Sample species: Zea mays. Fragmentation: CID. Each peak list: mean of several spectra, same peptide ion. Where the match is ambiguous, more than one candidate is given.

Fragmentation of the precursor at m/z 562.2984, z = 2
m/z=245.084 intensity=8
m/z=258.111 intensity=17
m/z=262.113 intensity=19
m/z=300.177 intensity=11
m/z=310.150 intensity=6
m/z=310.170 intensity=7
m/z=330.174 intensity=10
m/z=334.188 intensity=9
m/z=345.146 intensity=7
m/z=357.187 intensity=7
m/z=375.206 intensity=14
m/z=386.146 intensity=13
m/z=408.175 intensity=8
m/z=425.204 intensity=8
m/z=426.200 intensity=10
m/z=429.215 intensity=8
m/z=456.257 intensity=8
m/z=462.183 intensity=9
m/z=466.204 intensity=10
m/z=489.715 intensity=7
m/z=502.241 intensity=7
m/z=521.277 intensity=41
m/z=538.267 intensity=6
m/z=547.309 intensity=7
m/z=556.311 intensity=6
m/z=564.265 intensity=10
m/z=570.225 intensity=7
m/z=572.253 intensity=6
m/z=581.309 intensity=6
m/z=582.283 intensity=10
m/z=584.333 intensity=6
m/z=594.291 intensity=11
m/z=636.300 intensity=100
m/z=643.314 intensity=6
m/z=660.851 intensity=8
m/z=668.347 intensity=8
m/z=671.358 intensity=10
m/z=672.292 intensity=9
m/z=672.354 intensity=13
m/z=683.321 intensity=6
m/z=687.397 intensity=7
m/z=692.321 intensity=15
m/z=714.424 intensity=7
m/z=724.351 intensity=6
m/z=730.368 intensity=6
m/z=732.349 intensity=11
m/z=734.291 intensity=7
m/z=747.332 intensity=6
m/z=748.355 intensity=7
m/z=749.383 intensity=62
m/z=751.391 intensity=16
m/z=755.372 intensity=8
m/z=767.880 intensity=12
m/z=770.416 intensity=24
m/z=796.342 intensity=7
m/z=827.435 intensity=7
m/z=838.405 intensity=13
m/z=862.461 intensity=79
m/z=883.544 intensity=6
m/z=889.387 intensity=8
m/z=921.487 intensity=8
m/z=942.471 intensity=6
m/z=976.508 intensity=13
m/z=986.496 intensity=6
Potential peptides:
1. FNLIDFGAAR: 0.99
Mods: none
Calculated monoisotopic mass: 1122.5822 Da
Intensity explained: 41%
Peak assignments: y6 (636.300), y8 (862.461), y7 (749.383), y5 (521.277), b2 (262.113), y9 (976.508), b6-H2O (732.349), b2-NH3 (245.084), b3-H2O (357.187)